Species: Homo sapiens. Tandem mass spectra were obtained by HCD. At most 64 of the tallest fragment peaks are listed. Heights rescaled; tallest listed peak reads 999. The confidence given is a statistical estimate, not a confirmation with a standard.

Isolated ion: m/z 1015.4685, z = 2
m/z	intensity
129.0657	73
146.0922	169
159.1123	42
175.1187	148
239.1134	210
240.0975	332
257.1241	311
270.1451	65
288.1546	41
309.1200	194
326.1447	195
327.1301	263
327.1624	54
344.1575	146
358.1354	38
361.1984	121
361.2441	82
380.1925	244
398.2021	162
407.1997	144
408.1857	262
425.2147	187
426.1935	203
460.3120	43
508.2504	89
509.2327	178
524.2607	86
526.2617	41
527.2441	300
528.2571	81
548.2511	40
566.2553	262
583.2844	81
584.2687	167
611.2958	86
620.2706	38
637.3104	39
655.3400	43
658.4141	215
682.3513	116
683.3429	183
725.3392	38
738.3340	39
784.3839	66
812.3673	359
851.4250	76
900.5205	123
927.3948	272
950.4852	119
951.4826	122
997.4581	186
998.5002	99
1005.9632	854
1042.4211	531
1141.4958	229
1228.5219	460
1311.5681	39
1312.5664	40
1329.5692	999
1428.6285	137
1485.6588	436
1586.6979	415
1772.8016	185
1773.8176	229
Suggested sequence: QQSVTGVTSVDDSNSYWR as its M+1 isotope (90%)
Explained intensity: 71%
Protein match: Stromal cell-derived factor 2 (SDF2, Q99470)
Position in protein: 54-71
Species: Homo sapiens
Neutral mass: 2028.922 Da (M+1 peak)
Residues the ladder does not order: none
Assigned peaks:
129.0657	73	?
146.0922	169	?
159.1123	42	?
175.1187	148	y1
239.1134	210	b2-18
240.0975	332	b2-17
257.1241	311	b2
270.1451	65	int. SVT-18
288.1546	41	int. SVT
309.1200	194	?
326.1447	195	b3-18
327.1301	263	b3-17
327.1624	54	?
344.1575	146	b3
358.1354	38	?
361.1984	121	y2
361.2441	82	?
380.1925	244	?
398.2021	162	?
407.1997	144	?
408.1857	262	?
425.2147	187	b4-18
426.1935	203	b4-17
460.3120	43	?
508.2504	89	?
509.2327	178	?
524.2607	86	y3
526.2617	41	b5-18
527.2441	300	b5-17
528.2571	81	?
548.2511	40	?
566.2553	262	?
583.2844	81	b6-18
584.2687	167	b6-17
611.2958	86	y4
620.2706	38	?
637.3104	39	?
655.3400	43	?
658.4141	215	?
682.3513	116	b7-18
683.3429	183	?
725.3392	38	y5
738.3340	39	?
784.3839	66	b8-17
812.3673	359	y6
851.4250	76	?
900.5205	123	?
927.3948	272	y7
950.4852	119	?
951.4826	122	?
997.4581	186	?
998.5002	99	?
1005.9632	854	prec-18^2+
1042.4211	531	y8
1141.4958	229	y9
1228.5219	460	y10
1311.5681	39	y11-18
1312.5664	40	y11-18 isotope
1329.5692	999	y11
1428.6285	137	y12
1485.6588	436	y13
1586.6979	415	y14
1772.8016	185	y16
1773.8176	229	y16 isotope